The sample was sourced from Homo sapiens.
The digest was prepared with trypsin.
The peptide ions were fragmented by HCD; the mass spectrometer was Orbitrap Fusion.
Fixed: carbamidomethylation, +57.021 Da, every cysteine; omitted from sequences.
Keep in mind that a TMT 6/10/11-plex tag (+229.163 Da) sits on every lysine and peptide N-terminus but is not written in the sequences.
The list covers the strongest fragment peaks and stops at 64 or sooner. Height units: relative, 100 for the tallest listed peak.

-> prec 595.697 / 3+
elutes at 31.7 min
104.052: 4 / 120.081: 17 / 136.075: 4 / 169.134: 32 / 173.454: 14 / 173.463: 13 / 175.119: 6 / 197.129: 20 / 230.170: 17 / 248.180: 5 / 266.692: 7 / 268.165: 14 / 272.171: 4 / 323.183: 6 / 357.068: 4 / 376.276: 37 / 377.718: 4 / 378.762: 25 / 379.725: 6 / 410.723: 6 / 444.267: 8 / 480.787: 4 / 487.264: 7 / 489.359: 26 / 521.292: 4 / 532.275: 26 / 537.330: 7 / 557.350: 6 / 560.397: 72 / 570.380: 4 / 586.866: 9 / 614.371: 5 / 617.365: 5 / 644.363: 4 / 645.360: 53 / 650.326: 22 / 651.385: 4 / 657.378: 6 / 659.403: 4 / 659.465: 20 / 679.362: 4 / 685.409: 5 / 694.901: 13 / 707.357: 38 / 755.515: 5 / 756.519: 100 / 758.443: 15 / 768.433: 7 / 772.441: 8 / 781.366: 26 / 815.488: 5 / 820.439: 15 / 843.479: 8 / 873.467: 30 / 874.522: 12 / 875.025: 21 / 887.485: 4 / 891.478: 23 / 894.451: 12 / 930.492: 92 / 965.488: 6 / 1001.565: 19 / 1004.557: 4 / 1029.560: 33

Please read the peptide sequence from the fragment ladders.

Since the precursor at m/z 595.697 has charge 3+, its neutral mass is 1784.069 Da.

y fragments, read from the C-terminus, starting with one water and one proton (19.018):
y1 376.276: +357.258 = K(+229.16)
y2 489.359: +113.083 = L/I
y3 560.397: +71.038 = A
y4 659.465: +99.068 = V
y5 756.519: +97.054 = P
From the last y ion to the whole peptide (MH+): 1028.56 = an open gap

b series from the N-terminal end, starting value H+ (1.007):
b ion 532.275: +531.268 = an open gap
b ion 645.360: +113.085 = L/I
b ion 758.443: +113.083 = L/I
b ion 873.467: +115.024 = D
b ion 930.492: +57.025 = G
b ion 1029.560: +99.068 = V

These steps get as far as [531.268 Da]LLDGVPVALK, leaving the gaps open. I and L are not distinguished.

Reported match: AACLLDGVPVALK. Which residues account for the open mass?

The gap of 531.268 is [+229.1629]-AAC[+57.0215], calculated 531.268.
Whole peptide: calculated 1784.064 Da, measured 1784.069.

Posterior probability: 99%
Ions assigned: internal VP-CO at 169.134; internal VP at 197.129; whole tag at 230.170; internal PVA at 268.165; y1 at 376.276; y5 2+ at 378.762; y2 at 489.359; b3 at 532.275; y3 at 560.397; a4 at 617.365; b4 at 645.360; y4 at 659.465; y5 at 756.519; b5 at 758.443; b6 at 873.467; b7 at 930.492; a8 at 1001.565; b8 at 1029.560
Looks chimeric with: GSFGELALMYNTPR (3+), giving y1 at 175.119; y2 at 272.171; y4 at 487.264; b3 at 521.292; y5 at 650.326; b5 at 707.357; y6 at 781.366; b6 at 820.439; b7 at 891.478; y7 at 894.451; y8 at 965.488; b8 at 1004.557